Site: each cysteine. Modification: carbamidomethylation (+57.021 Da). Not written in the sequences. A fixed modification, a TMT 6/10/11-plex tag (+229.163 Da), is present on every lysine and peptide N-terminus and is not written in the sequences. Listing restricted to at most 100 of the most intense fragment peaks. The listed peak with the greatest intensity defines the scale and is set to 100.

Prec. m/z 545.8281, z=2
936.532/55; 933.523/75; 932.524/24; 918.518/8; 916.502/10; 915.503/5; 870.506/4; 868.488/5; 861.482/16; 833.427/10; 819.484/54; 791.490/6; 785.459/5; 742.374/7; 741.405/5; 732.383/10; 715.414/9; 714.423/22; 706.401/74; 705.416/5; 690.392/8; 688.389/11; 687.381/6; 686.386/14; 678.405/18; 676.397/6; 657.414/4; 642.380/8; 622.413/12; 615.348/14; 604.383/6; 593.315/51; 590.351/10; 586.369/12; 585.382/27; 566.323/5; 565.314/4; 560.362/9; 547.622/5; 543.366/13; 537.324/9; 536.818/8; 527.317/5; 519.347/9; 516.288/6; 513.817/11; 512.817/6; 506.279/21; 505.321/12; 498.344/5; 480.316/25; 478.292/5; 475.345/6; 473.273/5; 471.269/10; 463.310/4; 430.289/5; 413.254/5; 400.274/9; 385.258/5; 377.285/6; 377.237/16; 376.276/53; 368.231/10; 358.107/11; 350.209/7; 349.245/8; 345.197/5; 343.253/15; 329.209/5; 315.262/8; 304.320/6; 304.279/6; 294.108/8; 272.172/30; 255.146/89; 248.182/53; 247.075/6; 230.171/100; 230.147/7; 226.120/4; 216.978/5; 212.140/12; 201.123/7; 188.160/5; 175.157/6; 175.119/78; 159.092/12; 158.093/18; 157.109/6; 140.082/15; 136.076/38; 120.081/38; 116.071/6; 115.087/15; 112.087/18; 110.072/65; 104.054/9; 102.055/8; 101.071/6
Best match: FESILPR (high, 99%)
PTMs: only the fixed ones; Formula: C48[13C]4H84N11[15N]O13; Matched intensity: 45%; Cleavages seen: 6 of 6; Residues the ladder does not order: none
Matched peaks: 175.119 y1; 272.172 y2; 385.258 y3; 498.344 y4; 585.382 y5; 714.423 y6; 377.237 b1; 506.279 b2; 593.315 b3; 706.401 b4; 819.484 b5; 157.109 y1-H2O; 158.093 y1-NH3; 255.146 y2-NH3; 368.231 y3-NH3; 688.389 b4-H2O; 349.245 a1; 478.292 a2; 565.314 a3; 678.405 a4; 791.490 a5; 536.818 p-H2O 2+; 537.324 p-NH3 2+; 102.055 E immonium; 112.087 R-NH3 immonium; 120.081 F immonium; 230.171 cleaved tag

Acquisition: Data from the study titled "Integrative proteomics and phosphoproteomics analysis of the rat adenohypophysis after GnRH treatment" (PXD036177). Sample origin: Rattus norvegicus. The sample: material: adenohypophysis; multiplexed conditions: negative control and GnRH (gonadorelin) treated. enzyme=trypsin. Setup: Q Exactive HF, HCD.